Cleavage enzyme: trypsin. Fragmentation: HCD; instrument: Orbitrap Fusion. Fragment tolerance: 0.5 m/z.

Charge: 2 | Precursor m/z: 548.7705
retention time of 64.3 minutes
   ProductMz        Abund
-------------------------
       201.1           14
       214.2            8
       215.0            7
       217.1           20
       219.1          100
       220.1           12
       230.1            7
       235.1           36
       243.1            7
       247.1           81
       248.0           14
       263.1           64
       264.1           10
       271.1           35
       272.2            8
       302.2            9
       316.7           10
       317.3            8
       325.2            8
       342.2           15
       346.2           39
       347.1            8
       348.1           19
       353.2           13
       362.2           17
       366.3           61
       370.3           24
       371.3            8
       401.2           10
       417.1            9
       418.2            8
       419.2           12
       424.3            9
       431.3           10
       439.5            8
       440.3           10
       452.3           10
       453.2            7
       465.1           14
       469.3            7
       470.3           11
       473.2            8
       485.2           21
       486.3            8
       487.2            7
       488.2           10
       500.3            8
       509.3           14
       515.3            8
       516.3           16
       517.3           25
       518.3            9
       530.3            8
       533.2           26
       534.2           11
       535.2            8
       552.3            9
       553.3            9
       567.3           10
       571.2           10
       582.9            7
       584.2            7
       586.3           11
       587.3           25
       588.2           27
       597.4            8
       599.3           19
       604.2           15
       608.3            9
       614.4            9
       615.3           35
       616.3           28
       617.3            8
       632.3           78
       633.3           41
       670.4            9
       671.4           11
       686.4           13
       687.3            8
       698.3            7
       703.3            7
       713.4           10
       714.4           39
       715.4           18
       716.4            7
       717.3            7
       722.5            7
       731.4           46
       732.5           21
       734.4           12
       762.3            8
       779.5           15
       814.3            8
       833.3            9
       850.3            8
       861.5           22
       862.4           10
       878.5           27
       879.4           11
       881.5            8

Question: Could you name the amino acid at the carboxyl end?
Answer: That is threonine (T).

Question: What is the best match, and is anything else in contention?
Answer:
#1 FDVGNVVM[Oxidation]VT (prob. 0.99)

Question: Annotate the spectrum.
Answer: 219.1 y2, 632.3 b6, 263.1 b2, 366.3 y3, 731.4 b7, 633.3 b6 M+1, 714.4 b7-NH3, 235.1 a2, 878.5 b8, 533.2 b5, 732.5 b7 M+1, 348.1 y3-H2O, 715.4 b7-NH3 M+1, 362.2 b3, 516.3 b5-NH3, 201.1 y2-H2O, 465.1 y4, 419.2 b4, 534.2 b5 M+1, 879.4 b8 M+1, 401.2 b4-H2O, 713.4 b7-H2O, 515.3 b5-H2O

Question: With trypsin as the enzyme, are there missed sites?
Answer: No missed cleavages.